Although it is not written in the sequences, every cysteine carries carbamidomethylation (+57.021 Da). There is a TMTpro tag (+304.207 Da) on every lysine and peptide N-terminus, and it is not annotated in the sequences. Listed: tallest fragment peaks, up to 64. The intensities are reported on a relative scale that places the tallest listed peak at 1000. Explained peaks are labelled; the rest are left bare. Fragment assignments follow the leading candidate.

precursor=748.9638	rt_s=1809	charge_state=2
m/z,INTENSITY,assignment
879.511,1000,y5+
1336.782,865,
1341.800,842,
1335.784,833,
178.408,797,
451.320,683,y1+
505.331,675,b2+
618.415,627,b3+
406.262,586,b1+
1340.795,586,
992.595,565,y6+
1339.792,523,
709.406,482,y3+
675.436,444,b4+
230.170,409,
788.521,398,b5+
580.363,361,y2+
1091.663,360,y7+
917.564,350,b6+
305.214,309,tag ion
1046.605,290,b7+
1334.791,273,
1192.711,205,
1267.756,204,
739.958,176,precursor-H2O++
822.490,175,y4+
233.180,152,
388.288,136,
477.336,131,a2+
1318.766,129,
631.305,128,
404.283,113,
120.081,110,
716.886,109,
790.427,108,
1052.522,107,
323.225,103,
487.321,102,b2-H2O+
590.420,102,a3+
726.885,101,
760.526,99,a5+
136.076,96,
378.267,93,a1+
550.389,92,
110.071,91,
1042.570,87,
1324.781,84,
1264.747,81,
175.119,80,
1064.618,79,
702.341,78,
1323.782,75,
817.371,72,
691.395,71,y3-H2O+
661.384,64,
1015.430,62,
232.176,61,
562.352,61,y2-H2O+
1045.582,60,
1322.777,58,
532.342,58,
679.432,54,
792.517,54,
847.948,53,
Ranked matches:
  TVIGIEEK	very strong
Modifications: only the fixed ones
Elemental formula: C55[13C]14H119N11[15N]4O20
Mass error: +1.6 ppm
Explained intensity: 50%
Observed mass: 1495.913 Da
Residues the ladder does not order: none

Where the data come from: The analysed material came from Homo sapiens. Proteolysis: trypsin. Instrument: Orbitrap Fusion Lumos (fragmentation by HCD).